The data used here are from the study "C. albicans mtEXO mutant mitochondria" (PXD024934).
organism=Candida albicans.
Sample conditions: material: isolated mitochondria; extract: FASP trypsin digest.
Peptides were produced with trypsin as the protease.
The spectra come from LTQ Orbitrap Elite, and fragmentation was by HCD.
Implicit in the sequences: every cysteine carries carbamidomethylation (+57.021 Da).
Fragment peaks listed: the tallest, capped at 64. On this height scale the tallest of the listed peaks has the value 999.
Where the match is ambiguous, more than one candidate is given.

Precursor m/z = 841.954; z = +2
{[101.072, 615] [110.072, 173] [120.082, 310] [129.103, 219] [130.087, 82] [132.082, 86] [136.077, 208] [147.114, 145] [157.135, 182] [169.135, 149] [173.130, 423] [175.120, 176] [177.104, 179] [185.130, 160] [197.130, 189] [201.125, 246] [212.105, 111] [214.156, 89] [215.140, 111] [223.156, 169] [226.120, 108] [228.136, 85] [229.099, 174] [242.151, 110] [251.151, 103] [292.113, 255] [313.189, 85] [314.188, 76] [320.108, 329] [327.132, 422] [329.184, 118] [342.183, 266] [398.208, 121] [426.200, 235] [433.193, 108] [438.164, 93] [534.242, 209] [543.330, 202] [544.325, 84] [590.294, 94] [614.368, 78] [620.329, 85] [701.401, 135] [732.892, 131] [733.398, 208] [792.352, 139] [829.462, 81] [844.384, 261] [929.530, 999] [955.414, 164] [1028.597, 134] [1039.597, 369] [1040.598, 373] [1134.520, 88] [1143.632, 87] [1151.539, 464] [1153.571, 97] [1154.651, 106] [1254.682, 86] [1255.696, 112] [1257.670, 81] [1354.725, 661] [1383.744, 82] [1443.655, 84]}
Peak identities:
m/z 929.530: y8
m/z 1354.725: y12
m/z 101.072: Q immonium
m/z 173.130: a2
m/z 327.132: internal PND
m/z 201.125: b2
m/z 426.200: internal PNDV
m/z 733.398: y13-H2O++ iso1
m/z 175.120: y1
m/z 1028.597: y9
m/z 732.892: y13-H2O++
m/z 329.184: b3
m/z 1143.632: y10
m/z 620.329: y5
m/z 1257.670: y11
Interpretation: SLQPNDVPVIVVSCR
Match confidence: 0.99
Runners-up: none
Modifications: only the fixed ones
Calculated mass: 1681.8821 Da
Intensity explained: 37%
Cleavages seen: 8 of 14
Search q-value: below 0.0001
Order not fixed by the main ion series: S1-L2, P8-I10, V11-C14
Probably mixed in: AILGATNPLQSAPGTIR/2 at m/z 840.48, with b2 185.130, y5 543.330, y6 614.368, y7 701.401, y8 829.462, y10 1039.597, y12 1254.682